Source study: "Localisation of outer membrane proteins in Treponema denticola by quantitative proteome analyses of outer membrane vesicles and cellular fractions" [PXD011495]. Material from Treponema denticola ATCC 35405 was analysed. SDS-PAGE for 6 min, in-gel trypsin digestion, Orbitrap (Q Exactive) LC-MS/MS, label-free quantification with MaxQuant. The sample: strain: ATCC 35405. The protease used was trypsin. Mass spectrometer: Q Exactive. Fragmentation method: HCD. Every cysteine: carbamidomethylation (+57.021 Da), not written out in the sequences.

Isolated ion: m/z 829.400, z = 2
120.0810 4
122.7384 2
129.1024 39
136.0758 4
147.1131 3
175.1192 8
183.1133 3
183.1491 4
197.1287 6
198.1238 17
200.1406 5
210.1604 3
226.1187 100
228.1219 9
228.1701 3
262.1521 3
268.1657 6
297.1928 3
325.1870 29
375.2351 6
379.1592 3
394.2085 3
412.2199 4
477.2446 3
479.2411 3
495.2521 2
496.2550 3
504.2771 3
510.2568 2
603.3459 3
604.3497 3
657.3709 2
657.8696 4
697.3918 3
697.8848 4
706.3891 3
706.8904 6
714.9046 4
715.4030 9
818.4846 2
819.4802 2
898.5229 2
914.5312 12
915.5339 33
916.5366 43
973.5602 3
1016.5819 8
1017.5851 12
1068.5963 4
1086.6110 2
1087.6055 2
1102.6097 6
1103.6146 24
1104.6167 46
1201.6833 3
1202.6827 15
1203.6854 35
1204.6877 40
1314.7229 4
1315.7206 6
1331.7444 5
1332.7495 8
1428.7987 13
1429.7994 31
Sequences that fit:
* ITAVFCADNGVYAEK (confidence 0.60)
Measured neutral mass: 1656.785 Da
Peaks accounted for:
immonium F 120.08
y1-H2O 129.10
immonium Y 136.08
y1 147.11
b2-H2O 197.13
b3-H2O 268.17
y4 510.26